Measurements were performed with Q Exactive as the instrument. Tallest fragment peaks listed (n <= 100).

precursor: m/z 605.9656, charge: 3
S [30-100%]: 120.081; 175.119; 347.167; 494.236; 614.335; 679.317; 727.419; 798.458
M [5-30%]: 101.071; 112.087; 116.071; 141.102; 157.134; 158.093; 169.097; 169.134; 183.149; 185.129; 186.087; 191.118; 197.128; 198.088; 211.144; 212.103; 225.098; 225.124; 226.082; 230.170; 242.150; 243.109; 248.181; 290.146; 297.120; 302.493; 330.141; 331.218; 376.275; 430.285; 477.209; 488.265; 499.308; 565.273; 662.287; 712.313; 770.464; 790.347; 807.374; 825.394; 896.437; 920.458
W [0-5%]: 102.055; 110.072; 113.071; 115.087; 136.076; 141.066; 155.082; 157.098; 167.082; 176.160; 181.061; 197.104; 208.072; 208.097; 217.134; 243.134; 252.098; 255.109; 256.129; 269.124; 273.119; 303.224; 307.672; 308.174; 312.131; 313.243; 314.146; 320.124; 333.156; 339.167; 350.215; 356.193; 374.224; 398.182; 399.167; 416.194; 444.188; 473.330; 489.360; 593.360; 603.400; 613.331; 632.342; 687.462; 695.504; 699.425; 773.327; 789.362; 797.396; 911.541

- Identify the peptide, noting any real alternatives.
    [+229.1629]-TVS[+79.9663]DLALQNAFGDR 99%

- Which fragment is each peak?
  m/z 101.071: Imm-Q
m/z 112.087: Imm-R-NH3
m/z 120.081: Imm-F
m/z 157.134: int(LA-CO)
m/z 158.093: y1-NH3
m/z 175.119: y1
m/z 185.129: int(LA)
m/z 186.087: int(NA)
m/z 230.170: tag ion
m/z 242.150: int(LQ)
m/z 243.109: int(QN)
m/z 273.119: y2-NH3
m/z 290.146: y2
m/z 303.224: a1
m/z 314.146: int(QNA)
m/z 320.124: int(FGD)
m/z 330.141: y3-NH3
m/z 331.218: b1
m/z 333.156: int(NAF)
m/z 347.167: y3
m/z 356.193: int(LQN)
m/z 430.285: b2
m/z 477.209: y4-NH3
m/z 494.236: y4
m/z 499.308: b3-H3PO4
m/z 565.273: y5
m/z 614.335: b4-H3PO4
m/z 662.287: y6-NH3
m/z 679.317: y6
m/z 712.313: b4
m/z 727.419: b5-H3PO4
m/z 789.362: y7-H2O
m/z 790.347: y7-NH3
m/z 797.396: a5
m/z 798.458: b6-H3PO4
m/z 807.374: y7
m/z 825.394: b5
m/z 896.437: b6
m/z 911.541: b7-H3PO4
m/z 920.458: y8